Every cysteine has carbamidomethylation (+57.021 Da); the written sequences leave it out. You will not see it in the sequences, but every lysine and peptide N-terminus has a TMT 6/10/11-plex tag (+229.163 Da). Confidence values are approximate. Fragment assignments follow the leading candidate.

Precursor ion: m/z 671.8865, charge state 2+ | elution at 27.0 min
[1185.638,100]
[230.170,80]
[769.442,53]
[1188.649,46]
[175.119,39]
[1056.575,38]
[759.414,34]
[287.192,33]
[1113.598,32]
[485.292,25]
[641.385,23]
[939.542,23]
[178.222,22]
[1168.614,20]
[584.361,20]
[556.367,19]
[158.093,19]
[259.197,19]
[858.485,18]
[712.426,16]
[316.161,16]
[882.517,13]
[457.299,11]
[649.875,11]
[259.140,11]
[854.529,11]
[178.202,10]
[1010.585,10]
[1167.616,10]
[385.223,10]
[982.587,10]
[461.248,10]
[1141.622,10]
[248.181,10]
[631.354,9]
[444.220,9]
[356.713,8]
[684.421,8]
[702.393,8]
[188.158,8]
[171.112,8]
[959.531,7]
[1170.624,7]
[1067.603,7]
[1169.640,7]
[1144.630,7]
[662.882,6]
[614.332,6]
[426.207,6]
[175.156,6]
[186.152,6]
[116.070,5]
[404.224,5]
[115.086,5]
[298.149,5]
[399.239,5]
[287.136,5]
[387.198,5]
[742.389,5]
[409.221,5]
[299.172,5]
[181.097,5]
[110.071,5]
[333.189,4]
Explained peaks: y1 +R (175.119), y3 +GT (333.189), y4 +A (404.224), y5 +G (461.248), y7 +GL (631.354), y8 +A (702.393), y9 +G (759.414), y10 +V (858.485), y11 +T (959.531), y12 +P (1056.575), b1 +G (287.192), b3 +PT (485.292), b4 +V (584.361), b5 +G (641.385), b6 +A (712.426), b7 +G (769.442), b8 +L (882.517), b9 +G (939.542), b10 +A (1010.585), b11 +G (1067.603), y1-NH3 (158.093), y2-NH3 (259.140), y3-NH3 (316.161), y4-NH3 (387.198), y5-NH3 (444.220), y7-NH3 (614.332), y9-NH3 (742.389), a1 (259.197), a3 (457.299), a4 (556.367), a6 (684.421), a8 (854.529), a10 (982.587), precursor-H2O++ (662.882), internal GL (171.112), internal GAGT (287.136), internal GAGL (299.172), intact tag (230.170)
Suggested sequence: GPTVGAGLGAGTR - confident, 99%
PTMs: only the fixed ones; Calculated monoisotopic mass: 1341.7568 Da; Error: +1.3 ppm; Backbone bonds with an ion: 12 of 12; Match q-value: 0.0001; Species: Mus musculus; Observed mass: 1341.758 Da

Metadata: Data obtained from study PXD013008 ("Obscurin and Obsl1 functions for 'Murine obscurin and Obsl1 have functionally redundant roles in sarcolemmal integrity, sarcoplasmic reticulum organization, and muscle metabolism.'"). This sample is of Mus musculus origin. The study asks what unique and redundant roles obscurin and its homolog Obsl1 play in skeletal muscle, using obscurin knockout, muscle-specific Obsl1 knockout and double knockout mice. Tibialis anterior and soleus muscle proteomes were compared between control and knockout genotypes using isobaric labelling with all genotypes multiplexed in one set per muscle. Sample details: run type: fraction series; material: soleus muscle. The peptides result from digestion with trypsin. The instrument in this experiment was LTQ Orbitrap Elite; ions were fragmented by HCD.